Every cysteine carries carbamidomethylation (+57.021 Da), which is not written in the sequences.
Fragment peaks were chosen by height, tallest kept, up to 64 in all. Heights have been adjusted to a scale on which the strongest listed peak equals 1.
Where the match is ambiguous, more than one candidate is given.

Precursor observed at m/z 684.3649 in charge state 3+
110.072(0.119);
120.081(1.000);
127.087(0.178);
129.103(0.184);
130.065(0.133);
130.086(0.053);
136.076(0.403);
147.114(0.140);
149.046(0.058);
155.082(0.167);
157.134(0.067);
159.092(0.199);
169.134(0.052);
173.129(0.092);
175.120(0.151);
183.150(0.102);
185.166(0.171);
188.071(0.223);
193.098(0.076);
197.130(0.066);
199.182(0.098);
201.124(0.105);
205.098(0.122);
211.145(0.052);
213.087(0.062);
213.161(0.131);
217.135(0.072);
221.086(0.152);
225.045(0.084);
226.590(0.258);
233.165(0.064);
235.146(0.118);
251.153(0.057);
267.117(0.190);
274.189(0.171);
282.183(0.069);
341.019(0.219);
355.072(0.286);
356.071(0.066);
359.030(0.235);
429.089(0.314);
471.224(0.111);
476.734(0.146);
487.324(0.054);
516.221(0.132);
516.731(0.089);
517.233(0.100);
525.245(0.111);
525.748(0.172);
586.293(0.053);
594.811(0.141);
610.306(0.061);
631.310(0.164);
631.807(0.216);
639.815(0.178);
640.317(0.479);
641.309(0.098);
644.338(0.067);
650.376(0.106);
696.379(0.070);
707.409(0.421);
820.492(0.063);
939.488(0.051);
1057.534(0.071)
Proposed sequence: LVSIEESPDGGFIGYLQVK, probability 0.90
Modifications: none; Formula: C94H147N21O30; Theoretical neutral mass: 2050.0623 Da; Precursor error: +5.2 ppm; Matched intensity: 29%; Bonds covered: 6 of 18; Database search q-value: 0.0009; Measured neutral mass: 2050.073 Da
Explained peaks: 120.081 [F immonium], 129.103 [y1-H2O], 130.086 [y1-NH3], 136.076 [Y immonium], 147.114 [y1], 185.166 [a2], 213.161 [b2], 282.183 [b3-H2O], 487.324 [y4], 650.376 [y5], 707.409 [y6], 820.492 [y7]

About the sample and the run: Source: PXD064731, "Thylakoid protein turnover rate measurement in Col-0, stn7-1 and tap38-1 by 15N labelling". The sample was obtained from Arabidopsis thaliana. The sample: strain: Col-0; genotype: wild type; treatment: 15N metabolic labelling. The digesting enzyme was trypsin. Mass spectrometer Orbitrap Exploris 240, fragmentation HCD.